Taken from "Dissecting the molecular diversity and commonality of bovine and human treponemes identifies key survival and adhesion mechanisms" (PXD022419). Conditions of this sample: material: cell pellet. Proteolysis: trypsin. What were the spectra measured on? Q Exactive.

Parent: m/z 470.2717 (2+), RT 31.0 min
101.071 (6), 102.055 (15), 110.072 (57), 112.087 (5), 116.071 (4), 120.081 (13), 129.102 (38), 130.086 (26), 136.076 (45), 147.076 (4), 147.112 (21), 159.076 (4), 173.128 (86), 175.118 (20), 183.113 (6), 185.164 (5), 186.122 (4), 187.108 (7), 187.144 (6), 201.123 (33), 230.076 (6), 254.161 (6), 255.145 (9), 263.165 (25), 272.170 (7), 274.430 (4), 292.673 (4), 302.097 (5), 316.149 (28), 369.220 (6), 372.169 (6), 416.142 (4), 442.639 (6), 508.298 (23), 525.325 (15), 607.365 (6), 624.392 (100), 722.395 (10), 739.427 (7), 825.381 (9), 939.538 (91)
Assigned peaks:
- y1, 175.12
- y2, 272.17
- y4, 525.33
- y4(2+), 263.17
- y5, 624.39
- b2, 201.12
- b3, 316.15
- y2-H2O, 254.16
- y2-NH3, 255.15
- y4-NH3, 508.30
- y5-NH3, 607.37
- y6-NH3, 722.40
- b2-H2O, 183.11
- a2, 173.13
- parent, 939.54
- immonium R-NH3, 112.09
Candidate peptides:
- SLDVPRPR | 0.99
Chemical formula: C40H70N14O12
Calculated monoisotopic mass: 938.5298 Da
Matched intensity: 60%
Bonds covered: 5 of 7
Observed mass: 938.529 Da
Stretches of unproven order: S1-L2, P5-R6